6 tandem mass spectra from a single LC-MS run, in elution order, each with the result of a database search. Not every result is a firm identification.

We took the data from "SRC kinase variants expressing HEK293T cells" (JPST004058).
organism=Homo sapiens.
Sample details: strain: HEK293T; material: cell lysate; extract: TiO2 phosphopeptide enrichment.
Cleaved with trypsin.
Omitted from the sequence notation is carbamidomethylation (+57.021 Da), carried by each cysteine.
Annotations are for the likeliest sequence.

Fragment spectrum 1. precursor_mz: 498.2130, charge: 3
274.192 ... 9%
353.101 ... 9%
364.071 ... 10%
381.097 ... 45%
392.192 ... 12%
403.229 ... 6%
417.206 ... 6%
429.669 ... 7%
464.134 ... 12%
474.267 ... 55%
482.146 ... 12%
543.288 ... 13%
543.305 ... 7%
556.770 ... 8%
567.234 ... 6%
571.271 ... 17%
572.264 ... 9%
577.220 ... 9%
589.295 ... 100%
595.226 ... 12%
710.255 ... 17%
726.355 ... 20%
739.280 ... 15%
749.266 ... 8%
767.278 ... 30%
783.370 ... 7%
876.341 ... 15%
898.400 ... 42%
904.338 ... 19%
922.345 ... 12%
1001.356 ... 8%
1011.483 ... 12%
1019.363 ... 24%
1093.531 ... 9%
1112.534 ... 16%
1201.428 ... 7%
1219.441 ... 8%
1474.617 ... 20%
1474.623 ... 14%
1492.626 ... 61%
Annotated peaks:
403.229: y3 +VER
474.267: y4 +A
589.295: y5 +D
904.338: b8
1019.363: b9 +D
595.226: b11++ +AV
572.264: y5-NH3
1001.356: b9-H2O
876.341: a8
1492.626: parent
Interpretation: CCKGGPDEDAVER
Estimated probability: 90%

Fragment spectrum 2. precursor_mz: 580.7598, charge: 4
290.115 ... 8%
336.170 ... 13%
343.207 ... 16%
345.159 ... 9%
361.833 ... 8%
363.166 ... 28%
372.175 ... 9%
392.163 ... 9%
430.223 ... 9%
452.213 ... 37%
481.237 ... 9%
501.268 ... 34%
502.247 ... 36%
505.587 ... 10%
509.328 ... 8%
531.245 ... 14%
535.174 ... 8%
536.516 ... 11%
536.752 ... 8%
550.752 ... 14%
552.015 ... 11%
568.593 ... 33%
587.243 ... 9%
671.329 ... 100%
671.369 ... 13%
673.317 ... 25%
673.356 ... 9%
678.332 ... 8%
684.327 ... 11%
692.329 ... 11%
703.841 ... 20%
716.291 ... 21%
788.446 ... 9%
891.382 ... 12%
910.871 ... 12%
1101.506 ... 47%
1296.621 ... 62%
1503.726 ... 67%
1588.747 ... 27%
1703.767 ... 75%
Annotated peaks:
501.268: y4
673.317: y6 +GD
587.243: b5
716.291: b6 +E
550.752: b9++ +VER
1296.621: b11 +PV
692.329: b12++ +S
Interpretation: GDREEEVERPVSS(+79.97)PGDPEQK
Estimated probability: 85%

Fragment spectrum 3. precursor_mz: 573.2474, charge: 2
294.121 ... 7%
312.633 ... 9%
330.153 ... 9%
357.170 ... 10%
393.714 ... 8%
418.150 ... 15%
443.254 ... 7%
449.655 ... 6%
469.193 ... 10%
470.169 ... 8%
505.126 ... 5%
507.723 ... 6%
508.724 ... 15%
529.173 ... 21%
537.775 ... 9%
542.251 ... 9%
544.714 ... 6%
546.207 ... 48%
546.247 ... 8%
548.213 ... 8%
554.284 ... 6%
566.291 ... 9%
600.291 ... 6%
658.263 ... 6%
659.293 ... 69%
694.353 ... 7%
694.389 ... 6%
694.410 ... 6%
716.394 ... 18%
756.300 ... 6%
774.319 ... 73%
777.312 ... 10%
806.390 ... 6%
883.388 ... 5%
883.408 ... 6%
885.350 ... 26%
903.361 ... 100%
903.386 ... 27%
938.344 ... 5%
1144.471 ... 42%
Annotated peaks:
418.150: y2 +Y(+79.97)R
546.207: y3 +Q
659.293: y4 +L
330.153: y4++
774.319: y5 +D
903.361: y6 +E
508.724: y7++ +I
600.291: b5
756.300: y5-H2O
885.350: y6-H2O
469.193: b4-H2O
Interpretation: EIEDLQY(+79.97)R
Estimated probability: 99%

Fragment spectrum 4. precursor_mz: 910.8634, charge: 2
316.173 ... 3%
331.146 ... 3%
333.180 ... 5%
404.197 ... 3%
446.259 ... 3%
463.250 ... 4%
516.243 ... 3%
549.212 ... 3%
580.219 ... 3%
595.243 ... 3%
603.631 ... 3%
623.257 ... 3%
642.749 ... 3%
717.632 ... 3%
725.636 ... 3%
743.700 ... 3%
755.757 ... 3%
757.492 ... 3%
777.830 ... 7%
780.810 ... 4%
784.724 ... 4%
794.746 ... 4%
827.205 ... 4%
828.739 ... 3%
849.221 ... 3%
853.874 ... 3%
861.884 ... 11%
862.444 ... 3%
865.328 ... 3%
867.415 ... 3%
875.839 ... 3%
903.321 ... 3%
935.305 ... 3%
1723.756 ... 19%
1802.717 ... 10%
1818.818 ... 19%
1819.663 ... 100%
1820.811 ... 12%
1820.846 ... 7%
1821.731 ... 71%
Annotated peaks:
333.180: y3 +EGK
446.259: y4 +I
861.884: parent-H3PO4++
Interpretation: RYEDDGIS(+79.97)DDEIEGK
Estimated probability: 55%

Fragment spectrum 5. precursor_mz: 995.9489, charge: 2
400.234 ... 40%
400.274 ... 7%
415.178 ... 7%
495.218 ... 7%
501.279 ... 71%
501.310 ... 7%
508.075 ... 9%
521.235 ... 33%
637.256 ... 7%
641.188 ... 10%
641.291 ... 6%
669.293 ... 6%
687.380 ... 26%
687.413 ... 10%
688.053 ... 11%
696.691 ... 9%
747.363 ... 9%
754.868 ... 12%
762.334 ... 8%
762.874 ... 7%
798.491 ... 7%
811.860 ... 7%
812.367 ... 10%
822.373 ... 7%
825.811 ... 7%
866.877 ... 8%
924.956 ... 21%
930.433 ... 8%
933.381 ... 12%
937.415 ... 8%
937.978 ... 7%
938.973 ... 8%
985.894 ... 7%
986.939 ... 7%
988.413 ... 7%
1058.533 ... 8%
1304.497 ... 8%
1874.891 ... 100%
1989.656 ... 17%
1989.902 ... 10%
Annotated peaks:
400.234: y3 +PQR
501.279: y4 +T
687.380: y6 +SV
1058.533: y9 +NEQ
811.860: y14++
933.381: b9
1304.497: b12 +NEQ
762.874: y14-H3PO4++
986.939: parent-H2O++
812.367: y14++ 13C
Interpretation: (-17.03)-QGSITS(+79.97)PQANEQSVTPQR
Estimated probability: 85%
Competing matches: (-17.03)-QGSIT(+79.97)SPQANEQSVTPQR - 5%
The fragments leave the site open.

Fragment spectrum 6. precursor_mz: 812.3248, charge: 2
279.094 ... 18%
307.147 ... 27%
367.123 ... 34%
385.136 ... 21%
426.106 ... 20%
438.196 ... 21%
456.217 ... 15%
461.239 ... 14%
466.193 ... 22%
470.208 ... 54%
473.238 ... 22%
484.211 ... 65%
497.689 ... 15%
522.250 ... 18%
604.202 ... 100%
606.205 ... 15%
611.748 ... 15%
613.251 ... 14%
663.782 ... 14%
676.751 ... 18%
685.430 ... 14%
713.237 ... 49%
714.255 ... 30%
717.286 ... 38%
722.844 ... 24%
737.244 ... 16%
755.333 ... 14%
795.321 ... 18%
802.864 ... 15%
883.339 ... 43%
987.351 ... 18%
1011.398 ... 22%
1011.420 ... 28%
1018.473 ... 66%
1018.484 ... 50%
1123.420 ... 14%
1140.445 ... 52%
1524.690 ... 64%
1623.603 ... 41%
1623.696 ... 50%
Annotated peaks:
307.147: y2 +CK
470.208: y3 +Y
713.237: y4 +Y(+79.97)
883.339: y6 +AV
1011.398: y7 +Q
1140.445: y8 +E
663.782: y10++ +SV
385.136: b4
484.211: b5 +V
613.251: b6 +E
497.689: y7-NH3++
1123.420: y8-NH3
611.748: y9-NH3++
367.123: b4-H2O
466.193: b5-H2O
795.321: b8-NH3
Interpretation: (-17.03)-QADSVEQAVY(+79.97)YCK
Estimated probability: 95%